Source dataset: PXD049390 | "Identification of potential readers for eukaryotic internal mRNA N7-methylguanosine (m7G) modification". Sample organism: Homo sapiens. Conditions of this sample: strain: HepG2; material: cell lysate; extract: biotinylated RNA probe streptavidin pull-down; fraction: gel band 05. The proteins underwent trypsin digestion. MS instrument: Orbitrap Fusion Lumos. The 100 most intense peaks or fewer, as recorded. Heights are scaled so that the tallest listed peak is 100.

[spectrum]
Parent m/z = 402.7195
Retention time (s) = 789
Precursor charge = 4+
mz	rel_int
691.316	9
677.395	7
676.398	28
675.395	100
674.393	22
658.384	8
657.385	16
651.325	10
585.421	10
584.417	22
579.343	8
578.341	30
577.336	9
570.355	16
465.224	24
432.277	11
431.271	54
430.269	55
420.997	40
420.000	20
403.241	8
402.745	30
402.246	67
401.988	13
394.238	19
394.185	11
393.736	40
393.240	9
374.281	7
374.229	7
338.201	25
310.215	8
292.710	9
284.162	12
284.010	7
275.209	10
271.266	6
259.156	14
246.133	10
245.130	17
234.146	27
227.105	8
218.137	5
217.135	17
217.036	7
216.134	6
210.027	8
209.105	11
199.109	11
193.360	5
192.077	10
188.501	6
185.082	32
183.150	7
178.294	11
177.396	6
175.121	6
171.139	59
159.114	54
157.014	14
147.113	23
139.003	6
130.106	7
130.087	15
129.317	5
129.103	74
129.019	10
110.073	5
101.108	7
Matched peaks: y1 +K at 147.113 | y2 +K at 275.209 | y3 +V at 374.281 | y5 +PL at 584.417 | y5++ at 292.710 | b7 at 651.325 | y1-H2O at 129.103 | y1-NH3 at 130.087 | a2 at 159.114 | imm. K at 101.108 | imm. H at 110.073 | y1-H2O iso1 at 130.106 | y5 iso1 at 585.421
Leading candidate: SVAHGQAPEM[Oxidation]PLVKK
Assignment confidence: 90%
Precursor error: -0.8 ppm
Matched intensity: 20%
Cleavages seen: 5 of 14
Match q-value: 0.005
Measured neutral mass: 1606.849 Da
Order not shown by the fragments: S1-A7, P8-M10, P11-L12